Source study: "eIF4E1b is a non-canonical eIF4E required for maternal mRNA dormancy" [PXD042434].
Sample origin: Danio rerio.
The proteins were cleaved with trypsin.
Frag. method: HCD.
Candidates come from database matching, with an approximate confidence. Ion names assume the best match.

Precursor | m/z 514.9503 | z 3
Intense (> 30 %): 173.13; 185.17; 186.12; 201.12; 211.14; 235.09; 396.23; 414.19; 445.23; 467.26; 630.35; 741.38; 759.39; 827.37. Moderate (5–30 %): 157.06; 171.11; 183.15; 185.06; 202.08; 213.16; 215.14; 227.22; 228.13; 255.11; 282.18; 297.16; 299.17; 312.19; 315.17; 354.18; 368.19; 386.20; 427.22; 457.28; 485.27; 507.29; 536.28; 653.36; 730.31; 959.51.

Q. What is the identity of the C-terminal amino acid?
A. D, that is, aspartate.

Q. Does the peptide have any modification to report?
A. No, there is none to report.

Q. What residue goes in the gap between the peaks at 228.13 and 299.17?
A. The gap is 71.04, which matches alanine (A), residue mass 71.04.

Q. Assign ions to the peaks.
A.
  445.23 y4
  173.13 int SL-28
  630.35 y6
  759.39 y7
  211.14 int PL
  235.09 y2
  741.38 y7-18
  186.12 int GK
  467.26 b6-18
  201.12 int SL
  297.16 int EGK-18
  183.15 int PL-28
  485.27 b6
  427.22 y4-18
  368.19 b5-18
  228.13 b3
  457.28 a6
  215.14 int LT
  959.51 y9
  312.19 int PLT
  315.17 int EGK
  171.11 b2
  299.17 b4
  653.36 b8-18
  386.20 b5

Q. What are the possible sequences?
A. LGGASVVSLEGKPLTD, 99%

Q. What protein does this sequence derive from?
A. Cofilin-1 (cfl1, Q6TH32), residues 150 to 165.

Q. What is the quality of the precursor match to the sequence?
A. m/z (calc) = 514.9506; error = -0.7 ppm.

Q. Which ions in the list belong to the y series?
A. y2, y4, y6, y7 and y9.

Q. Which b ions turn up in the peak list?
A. b2, b3, b4, b5 and b6.